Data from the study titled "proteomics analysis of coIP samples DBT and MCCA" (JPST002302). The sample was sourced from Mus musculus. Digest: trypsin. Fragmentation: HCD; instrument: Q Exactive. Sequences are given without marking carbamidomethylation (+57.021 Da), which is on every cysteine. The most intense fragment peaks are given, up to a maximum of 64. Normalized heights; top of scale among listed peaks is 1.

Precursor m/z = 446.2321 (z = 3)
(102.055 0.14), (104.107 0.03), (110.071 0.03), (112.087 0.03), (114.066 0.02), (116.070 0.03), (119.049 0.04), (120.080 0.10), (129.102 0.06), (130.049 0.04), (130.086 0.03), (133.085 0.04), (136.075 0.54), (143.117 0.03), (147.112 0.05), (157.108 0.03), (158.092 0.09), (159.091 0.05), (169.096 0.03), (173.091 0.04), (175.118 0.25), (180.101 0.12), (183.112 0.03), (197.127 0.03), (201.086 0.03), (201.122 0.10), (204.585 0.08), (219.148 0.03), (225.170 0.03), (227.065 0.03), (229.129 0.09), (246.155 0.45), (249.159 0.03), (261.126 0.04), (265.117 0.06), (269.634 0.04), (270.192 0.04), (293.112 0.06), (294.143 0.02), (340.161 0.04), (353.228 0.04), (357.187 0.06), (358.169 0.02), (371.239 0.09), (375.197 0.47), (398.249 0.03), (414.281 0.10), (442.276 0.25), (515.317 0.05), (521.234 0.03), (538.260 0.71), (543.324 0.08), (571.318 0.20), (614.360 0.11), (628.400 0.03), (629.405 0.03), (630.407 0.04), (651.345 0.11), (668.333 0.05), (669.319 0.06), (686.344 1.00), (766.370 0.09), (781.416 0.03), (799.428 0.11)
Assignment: RLTAEDLYEAR (high)
Error: -2.8 ppm | Matched intensity: 79% | Bonds covered: 9 of 10 | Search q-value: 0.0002 | Organism: Mus musculus | Neutral mass: 1335.674 Da
Fragment matches: 175.12 is y1+ +R | 246.16 is y2+ +A | 375.20 is y3+ +E | 538.26 is y4+ +Y | 269.63 is y4++ | 651.35 is y5+ +L | 766.37 is y6+ +D | 270.19 is b2+ +RL | 371.24 is b3+ +T | 442.28 is b4+ +A | 571.32 is b5+ +E | 686.34 is b6+ +D | 799.43 is b7+ +L | 157.11 is y1-H2O+ | 158.09 is y1-NH3+ | 229.13 is y2-NH3+ | 357.19 is y3-H2O+ | 358.17 is y3-NH3+ | 521.23 is y4-NH3+ | 353.23 is b3-H2O+ | 668.33 is b6-H2O+ | 669.32 is b6-NH3+ | 781.42 is b7-H2O+ | 414.28 is a4+ | 543.32 is a5+ | 173.09 is internal TA | 201.09 is internal AE | 265.12 is internal YE-CO | 293.11 is internal YE | 102.06 is imm. E | 112.09 is imm. R-NH3 | 136.08 is imm. Y